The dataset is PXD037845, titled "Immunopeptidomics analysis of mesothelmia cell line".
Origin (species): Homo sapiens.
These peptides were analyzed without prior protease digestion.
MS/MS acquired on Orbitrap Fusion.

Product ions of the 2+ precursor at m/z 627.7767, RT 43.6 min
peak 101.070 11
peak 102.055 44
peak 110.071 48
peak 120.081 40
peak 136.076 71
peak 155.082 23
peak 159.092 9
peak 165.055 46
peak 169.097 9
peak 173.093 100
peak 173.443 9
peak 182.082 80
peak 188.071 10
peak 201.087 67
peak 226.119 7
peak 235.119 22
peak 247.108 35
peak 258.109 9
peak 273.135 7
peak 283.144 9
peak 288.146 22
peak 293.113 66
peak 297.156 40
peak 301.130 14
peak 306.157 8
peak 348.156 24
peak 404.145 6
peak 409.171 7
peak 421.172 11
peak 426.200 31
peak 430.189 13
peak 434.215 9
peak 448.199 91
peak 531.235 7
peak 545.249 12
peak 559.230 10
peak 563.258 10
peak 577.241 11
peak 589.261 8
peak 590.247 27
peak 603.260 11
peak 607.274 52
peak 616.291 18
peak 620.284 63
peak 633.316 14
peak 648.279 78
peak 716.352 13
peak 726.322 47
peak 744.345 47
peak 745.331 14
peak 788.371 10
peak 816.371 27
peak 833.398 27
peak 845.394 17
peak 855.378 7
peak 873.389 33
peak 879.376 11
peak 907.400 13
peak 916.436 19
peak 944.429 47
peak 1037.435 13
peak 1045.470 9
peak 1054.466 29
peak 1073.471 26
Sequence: AEFYHPAQEY
Posterior probability: 99%
Theoretical neutral mass: 1253.5353 Da
Precursor mass error: +2.8 ppm
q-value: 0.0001
Taxon: Homo sapiens
Fragment matches:
- imm(Q), 101.070
- imm(E), 102.055
- imm(H), 110.071
- imm(F), 120.081
- imm(Y), 136.076
- int(PA), 169.097
- a2, 173.093
- y1, 182.082
- b2, 201.087
- int(HP), 235.119
- int(QE), 258.109
- int(YH-CO), 273.135
- y2-H2O, 293.113
- int(PAQ), 297.156
- int(YH), 301.130
- int(HPA), 306.157
- b3, 348.156
- y3-H2O, 421.172
- int(PAQE), 426.200
- int(HPAQ), 434.215
- int(FYH), 448.199
- int(FYHP), 545.249
- int(EFYH), 577.241
- y5-H2O, 589.261
- y5-NH3, 590.247
- y5, 607.274
- a5, 620.284
- b5, 648.279
- y6-H2O, 726.322
- b6, 745.331
- a7, 788.371
- b7, 816.371
- y7, 907.400
- a8, 916.436
- b8, 944.429
- y8-NH3, 1037.435
- a9, 1045.470
- y8, 1054.466
- b9, 1073.471